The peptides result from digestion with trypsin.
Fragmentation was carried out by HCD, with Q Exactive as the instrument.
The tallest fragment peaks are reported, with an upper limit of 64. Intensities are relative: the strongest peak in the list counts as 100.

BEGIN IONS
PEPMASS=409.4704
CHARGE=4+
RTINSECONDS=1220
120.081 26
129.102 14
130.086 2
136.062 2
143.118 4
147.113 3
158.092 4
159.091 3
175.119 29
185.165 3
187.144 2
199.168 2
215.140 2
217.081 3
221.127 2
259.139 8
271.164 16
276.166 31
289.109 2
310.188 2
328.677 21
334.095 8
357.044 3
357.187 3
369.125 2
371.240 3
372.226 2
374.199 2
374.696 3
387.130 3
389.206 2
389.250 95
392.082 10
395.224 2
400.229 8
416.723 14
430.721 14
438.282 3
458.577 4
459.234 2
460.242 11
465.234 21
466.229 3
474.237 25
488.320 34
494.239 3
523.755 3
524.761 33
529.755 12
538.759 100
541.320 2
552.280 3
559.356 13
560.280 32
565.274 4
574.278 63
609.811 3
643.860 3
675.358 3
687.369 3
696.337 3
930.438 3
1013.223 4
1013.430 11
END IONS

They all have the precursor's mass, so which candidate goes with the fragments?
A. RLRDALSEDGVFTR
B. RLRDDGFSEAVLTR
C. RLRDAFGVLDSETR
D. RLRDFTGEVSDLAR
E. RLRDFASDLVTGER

B

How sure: 99%
Identified fragments: 175.12 [y1] | 276.17 [y2] | 389.25 [y3] | 488.32 [y4] | 559.36 [y5] | 541.32 [b4] | 271.16 [b4²⁺] | 328.68 [b5²⁺] | 357.19 [b6²⁺] | 430.72 [b7²⁺] | 474.24 [b8²⁺] | 538.76 [b9²⁺] | 574.28 [b10²⁺] | 158.09 [y1-NH3] | 259.14 [y2-NH3] | 371.24 [y3-H2O] | 372.23 [y3-NH3] | 696.34 [b6-NH3] | 930.44 [b8-NH3] | 465.23 [b8-H2O²⁺] | 529.76 [b9-H2O²⁺] | 565.27 [b10-H2O²⁺] | 187.14 [int LT-CO] | 215.14 [int LT] | 217.08 [int SE] | 120.08 [imm. F]